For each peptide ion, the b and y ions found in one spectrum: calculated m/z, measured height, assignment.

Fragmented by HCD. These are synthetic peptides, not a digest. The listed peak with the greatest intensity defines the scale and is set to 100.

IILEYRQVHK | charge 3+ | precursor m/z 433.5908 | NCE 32
147.113 36 y_1
227.175 25 b_2
284.172 23 y_2
340.259 1 b_3
383.240 2 y_3
415.735 23 y_6++
480.257 12 y_7++
536.799 100 y_8++
593.341 39 y_9++
632.365 1 b_5
667.400 4 y_5
830.463 11 y_6
916.525 1 b_7
959.506 14 y_7
1072.590 4 y_8

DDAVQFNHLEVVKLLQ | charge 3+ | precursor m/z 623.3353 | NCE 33
147.076 33 y_1
231.061 97 b_2
260.160 26 y_2
300.708 1 y_5++
302.098 100 b_3
350.242 1 y_6++
373.245 4 y_3
401.167 9 b_4
464.201 1 b_8++
501.340 9 y_4
529.225 1 b_5
539.835 6 y_9++
596.856 6 y_10++
600.408 4 y_5
670.390 10 y_11++
676.294 1 b_6
699.476 3 y_6
734.420 14 y_12++
783.954 9 y_13++
804.923 1 b_14++
819.472 6 y_14++
828.519 4 y_7
876.986 1 y_15++
927.396 1 b_8
941.603 2 y_8

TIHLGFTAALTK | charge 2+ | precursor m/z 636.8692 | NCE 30
147.113 20 y_1
215.139 8 b_2
248.160 14 y_2
352.198 40 b_3
361.245 3 y_3
465.282 7 b_4
529.803 100 y_10++
586.345 2 y_11++
751.435 2 y_7
808.456 40 y_8
912.494 15 b_9
921.540 34 y_9
1025.578 4 b_10
1058.599 11 y_10

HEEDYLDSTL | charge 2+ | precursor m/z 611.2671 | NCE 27
132.102 24 y_1
233.150 47 y_2
267.109 13 b_2
320.182 6 y_3
337.624 3 b_5++
394.167 26 b_6++
396.151 4 b_3
435.209 3 y_4
451.680 10 b_7++
495.196 3 b_8++
511.178 16 b_4
548.293 2 y_5
674.242 92 b_5
787.326 77 b_6
902.353 100 b_7
989.385 45 b_8
1090.432 17 b_9

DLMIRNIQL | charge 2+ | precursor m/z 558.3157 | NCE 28
132.102 22 y_1
229.118 92 b_2
260.160 22 y_2
315.176 1 b_5++
360.159 31 b_3
372.197 6 b_6++
373.245 1 y_3
428.739 12 b_7++
444.260 5 y_7++
473.243 3 b_4
492.768 5 b_8++
500.802 1 y_8++
629.344 12 b_5
643.389 41 y_5
743.387 43 b_6
756.473 75 y_6
856.471 100 b_7
887.513 90 y_7
984.530 44 b_8

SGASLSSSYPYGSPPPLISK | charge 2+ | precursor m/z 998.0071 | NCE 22
234.145 28 y_2
303.130 6 b_4
347.229 6 y_3
416.214 11 b_5
503.246 5 b_6
557.366 4 y_5
590.278 6 b_7
654.419 12 y_6
677.310 6 b_8
751.471 85 y_7
790.404 14 y_15++
838.503 9 y_8
840.373 16 b_9
895.525 15 y_9
1058.588 8 y_10
1100.490 6 b_11
1155.641 100 y_11
1244.543 14 b_13
1318.704 19 y_12
1405.736 12 y_13
1492.768 9 y_14
1579.800 11 y_15